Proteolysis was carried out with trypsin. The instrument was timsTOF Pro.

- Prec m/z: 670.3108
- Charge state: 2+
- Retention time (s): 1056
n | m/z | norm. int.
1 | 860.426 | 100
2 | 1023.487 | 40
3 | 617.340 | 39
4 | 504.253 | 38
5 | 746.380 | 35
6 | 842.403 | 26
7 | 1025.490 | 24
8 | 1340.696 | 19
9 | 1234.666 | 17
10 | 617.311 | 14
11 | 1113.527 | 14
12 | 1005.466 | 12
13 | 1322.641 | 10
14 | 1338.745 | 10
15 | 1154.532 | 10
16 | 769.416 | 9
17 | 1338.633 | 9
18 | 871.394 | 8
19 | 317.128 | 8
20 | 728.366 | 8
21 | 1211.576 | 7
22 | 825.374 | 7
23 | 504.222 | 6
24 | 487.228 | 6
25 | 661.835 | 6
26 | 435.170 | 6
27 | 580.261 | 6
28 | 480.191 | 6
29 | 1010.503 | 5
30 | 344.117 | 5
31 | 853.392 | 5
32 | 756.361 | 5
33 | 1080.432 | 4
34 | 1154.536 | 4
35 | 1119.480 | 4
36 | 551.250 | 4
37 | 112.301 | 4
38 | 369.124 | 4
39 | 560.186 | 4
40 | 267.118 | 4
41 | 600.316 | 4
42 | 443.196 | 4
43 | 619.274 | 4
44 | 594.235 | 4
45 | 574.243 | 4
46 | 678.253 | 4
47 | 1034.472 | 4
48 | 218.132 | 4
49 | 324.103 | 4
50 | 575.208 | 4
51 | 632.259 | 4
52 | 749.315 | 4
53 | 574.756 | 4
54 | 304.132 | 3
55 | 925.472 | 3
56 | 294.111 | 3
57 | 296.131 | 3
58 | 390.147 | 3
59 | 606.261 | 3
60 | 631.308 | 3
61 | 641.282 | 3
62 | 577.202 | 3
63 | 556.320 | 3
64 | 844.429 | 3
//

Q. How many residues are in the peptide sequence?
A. Length: 11 residues.

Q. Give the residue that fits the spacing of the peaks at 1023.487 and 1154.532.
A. The difference is 131.045, which corresponds to methionine (M), residue mass 131.040.

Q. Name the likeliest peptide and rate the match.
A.
- ANMYNELNNTR, very strong, 99%

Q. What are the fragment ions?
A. 504.253 [y4+], 617.340 [y5+], 746.380 [y6+], 860.426 [y7+], 1023.487 [y8+], 1154.532 [y9+], 317.128 [b3+], 480.191 [b4+], 594.235 [b5+], 487.228 [y4-NH3+], 600.316 [y5-NH3+], 728.366 [y6-H2O+], 577.202 [b5-NH3+]

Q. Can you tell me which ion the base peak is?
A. That peak, m/z 860.426, is y7+: the last 7 residues (NELNNTR), charge 1+.

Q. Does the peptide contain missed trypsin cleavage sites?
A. No.